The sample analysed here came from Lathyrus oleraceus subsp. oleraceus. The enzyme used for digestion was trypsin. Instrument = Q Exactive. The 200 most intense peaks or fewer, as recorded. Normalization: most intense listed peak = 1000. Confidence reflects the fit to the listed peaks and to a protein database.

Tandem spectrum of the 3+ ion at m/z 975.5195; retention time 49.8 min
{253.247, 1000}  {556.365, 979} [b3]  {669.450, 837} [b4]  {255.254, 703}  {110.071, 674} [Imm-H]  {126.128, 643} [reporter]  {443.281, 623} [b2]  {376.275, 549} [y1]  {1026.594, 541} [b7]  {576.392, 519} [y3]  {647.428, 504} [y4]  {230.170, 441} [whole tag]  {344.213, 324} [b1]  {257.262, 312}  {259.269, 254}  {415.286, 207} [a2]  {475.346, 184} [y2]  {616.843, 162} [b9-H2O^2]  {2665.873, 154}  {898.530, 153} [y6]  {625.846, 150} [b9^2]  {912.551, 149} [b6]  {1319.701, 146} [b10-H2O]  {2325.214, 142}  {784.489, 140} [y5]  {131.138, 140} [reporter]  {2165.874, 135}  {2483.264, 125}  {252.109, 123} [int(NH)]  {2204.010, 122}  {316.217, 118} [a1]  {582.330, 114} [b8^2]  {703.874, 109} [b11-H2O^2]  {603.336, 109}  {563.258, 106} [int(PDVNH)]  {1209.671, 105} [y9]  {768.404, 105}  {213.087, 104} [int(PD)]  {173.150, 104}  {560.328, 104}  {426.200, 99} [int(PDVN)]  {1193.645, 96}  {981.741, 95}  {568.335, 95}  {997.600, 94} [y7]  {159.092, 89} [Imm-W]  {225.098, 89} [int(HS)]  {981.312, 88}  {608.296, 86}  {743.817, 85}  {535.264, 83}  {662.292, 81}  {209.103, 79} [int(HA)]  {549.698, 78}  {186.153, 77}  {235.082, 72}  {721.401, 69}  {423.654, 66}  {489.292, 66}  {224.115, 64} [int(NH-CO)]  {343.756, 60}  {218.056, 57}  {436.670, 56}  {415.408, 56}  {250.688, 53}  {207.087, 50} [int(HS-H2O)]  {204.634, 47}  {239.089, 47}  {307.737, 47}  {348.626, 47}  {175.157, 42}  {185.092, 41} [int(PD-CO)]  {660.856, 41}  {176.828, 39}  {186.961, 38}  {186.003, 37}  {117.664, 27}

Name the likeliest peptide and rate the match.
#1 (tmt)-NVIIWGNHSSSQYPDVNHATVK(tmt)	confident, 99%

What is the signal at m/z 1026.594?
The ion b7 accounts for m/z 1026.594: the first 7 residues (NVIIWGN), charge 1+.